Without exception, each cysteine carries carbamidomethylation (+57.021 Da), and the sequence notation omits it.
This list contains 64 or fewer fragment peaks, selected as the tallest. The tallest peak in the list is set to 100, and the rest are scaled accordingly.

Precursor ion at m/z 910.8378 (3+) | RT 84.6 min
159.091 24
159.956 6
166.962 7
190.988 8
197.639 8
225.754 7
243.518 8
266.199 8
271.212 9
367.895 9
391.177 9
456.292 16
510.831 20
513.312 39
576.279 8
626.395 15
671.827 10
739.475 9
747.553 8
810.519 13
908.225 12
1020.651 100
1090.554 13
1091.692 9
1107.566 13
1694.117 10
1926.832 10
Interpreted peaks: imm. W 159.091; internal WFG 391.177; y4 456.292; y10^2 510.831; y5 513.312; y6 626.395; y7 739.475; y8 810.519; y10 1020.651; y11 1091.692; b10 1107.566
Candidates, best first:
  LIGEHDIETVWFGAAAPLALLGPLAR	90%
Formula: C128H200N32O34 | Monoisotopic mass: 2729.4905 Da | Error: +0.4 ppm | Backbone bonds with an ion: 8 of 25 | Protein: GDP-mannose-dependent alpha-(1-6)-phosphatidylinositol monomannoside mannosyltransferase (pimB, A0R043) | Taxon: Mycolicibacterium smegmatis | Residues the ladder does not order: L1-V10, W11-A15, P17-L18, P23-R26

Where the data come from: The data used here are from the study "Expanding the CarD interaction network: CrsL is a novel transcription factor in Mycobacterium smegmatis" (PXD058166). Sample species: Mycolicibacterium smegmatis. Proteins were cut into peptides with trypsin. Peptides were fragmented with HCD and the spectra were recorded on Orbitrap Fusion Lumos.